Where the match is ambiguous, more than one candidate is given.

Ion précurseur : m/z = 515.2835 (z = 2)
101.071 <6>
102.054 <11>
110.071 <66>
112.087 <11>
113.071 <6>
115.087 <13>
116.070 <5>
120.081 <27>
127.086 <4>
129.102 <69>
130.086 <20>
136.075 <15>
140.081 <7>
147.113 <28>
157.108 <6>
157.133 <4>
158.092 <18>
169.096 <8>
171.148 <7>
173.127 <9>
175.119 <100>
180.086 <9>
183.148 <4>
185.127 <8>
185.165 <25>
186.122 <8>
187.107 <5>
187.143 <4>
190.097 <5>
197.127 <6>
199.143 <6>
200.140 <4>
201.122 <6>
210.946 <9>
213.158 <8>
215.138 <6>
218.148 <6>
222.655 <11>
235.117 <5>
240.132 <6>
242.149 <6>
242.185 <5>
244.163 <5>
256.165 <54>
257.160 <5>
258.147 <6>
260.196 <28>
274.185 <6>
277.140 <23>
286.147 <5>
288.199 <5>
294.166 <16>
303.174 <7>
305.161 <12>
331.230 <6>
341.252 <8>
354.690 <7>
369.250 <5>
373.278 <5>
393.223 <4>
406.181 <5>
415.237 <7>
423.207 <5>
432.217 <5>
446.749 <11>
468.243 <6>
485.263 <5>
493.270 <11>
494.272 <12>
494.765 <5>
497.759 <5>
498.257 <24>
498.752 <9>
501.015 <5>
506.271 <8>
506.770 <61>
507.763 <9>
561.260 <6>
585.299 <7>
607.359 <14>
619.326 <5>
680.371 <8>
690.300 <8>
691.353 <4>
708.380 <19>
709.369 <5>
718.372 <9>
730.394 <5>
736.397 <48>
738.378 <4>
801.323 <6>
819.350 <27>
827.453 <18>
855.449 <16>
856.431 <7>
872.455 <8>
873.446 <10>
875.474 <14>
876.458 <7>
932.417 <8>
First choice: HREITAFR - high
PTMs: none
Precursor error: +0.9 ppm
Matched intensity: 43%
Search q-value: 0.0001
Observed mass: 1028.552 Da
Order not shown by the fragments: none
Interpreted peaks: 102.05 [imm. E], 110.07 [imm. H], 112.09 [imm. R-NH3], 120.08 [imm. F], 157.11 [y_1-H2O], 158.09 [y_1-NH3], 175.12 [y_1], 277.14 [b_2-NH3], 294.17 [b_2], 305.16 [y_2-NH3], 354.69 [b_6++], 393.22 [y_3], 406.18 [b_3-NH3], 423.21 [b_3], 446.75 [y_7++], 494.27 [y_4], 506.27 [precursor-H2O++], 506.77 [precursor-NH3++], 607.36 [y_5], 619.33 [b_5-H2O], 691.35 [b_6-NH3], 708.38 [b_6], 736.40 [y_6], 827.45 [a_7], 855.45 [b_7], 875.47 [y_7-NH3]

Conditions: The sample was digested using trypsin. Mass spectrometer used: Q Exactive HF.